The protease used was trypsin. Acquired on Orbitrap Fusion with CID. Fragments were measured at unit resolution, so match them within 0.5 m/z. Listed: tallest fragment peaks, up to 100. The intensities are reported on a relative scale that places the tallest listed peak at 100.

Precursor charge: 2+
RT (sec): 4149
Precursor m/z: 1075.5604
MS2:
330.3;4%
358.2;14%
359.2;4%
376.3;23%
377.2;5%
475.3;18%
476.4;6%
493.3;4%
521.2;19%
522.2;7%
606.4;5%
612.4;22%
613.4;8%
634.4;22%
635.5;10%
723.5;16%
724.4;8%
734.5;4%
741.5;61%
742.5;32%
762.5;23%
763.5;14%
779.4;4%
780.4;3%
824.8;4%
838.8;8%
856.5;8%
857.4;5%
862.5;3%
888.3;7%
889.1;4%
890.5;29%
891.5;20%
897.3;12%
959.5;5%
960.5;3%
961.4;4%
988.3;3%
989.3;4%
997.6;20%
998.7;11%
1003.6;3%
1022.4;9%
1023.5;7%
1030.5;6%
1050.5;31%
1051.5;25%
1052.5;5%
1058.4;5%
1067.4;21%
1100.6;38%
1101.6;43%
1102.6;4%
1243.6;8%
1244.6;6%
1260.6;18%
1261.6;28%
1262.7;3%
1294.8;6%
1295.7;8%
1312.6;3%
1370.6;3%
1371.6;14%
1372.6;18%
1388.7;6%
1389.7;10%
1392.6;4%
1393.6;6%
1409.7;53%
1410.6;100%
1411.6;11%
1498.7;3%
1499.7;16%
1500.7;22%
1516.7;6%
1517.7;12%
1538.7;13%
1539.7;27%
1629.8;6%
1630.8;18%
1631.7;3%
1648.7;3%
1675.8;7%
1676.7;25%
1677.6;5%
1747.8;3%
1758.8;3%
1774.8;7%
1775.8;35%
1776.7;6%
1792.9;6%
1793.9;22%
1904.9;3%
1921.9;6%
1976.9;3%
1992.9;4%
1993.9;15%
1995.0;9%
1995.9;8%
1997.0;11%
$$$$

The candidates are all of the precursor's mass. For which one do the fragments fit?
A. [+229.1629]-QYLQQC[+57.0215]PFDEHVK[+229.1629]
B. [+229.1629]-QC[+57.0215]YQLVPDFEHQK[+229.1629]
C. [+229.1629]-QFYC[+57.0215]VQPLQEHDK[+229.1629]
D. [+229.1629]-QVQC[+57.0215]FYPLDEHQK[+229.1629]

Result: A, [+229.1629]-QYLQQC[+57.0215]PFDEHVK[+229.1629]. b and y ions matched in the spectrum: 26 for A, 6 for B, 10 for C and 7 for D.

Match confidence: 99%
Ions assigned: 330.3 is a1, 358.2 is b1, 376.3 is y1, 377.2 is y1 M+1, 475.3 is y2, 476.4 is y2 M+1, 493.3 is a2, 521.2 is b2, 522.2 is b2 M+1, 606.4 is a3, 612.4 is y3, 613.4 is y3 M+1, 634.4 is b3, 635.5 is b3 M+1, 723.5 is y4-18, 734.5 is a4, 741.5 is y4, 742.5 is y4 M+1, 762.5 is b4, 763.5 is b4 M+1, 856.5 is y5, 857.4 is y5 M+1, 862.5 is a5, 890.5 is b5, 891.5 is b5 M+1, 1003.6 is y6, 1050.5 is b6, 1051.5 is b6 M+1, 1067.4 is precursor-17^2, 1100.6 is y7, 1243.6 is y8-17, 1244.6 is y8-17 M+1, 1260.6 is y8, 1294.8 is b8, 1370.6 is y9-18, 1371.6 is y9-17, 1388.7 is y9, 1392.6 is b9-17, 1409.7 is b9, 1498.7 is y10-18, 1499.7 is y10-17, 1516.7 is y10, 1538.7 is b10, 1629.8 is y11, 1675.8 is b11, 1774.8 is b12, 1775.8 is y12-17, 1776.7 is y12-17 M+1, 1792.9 is y12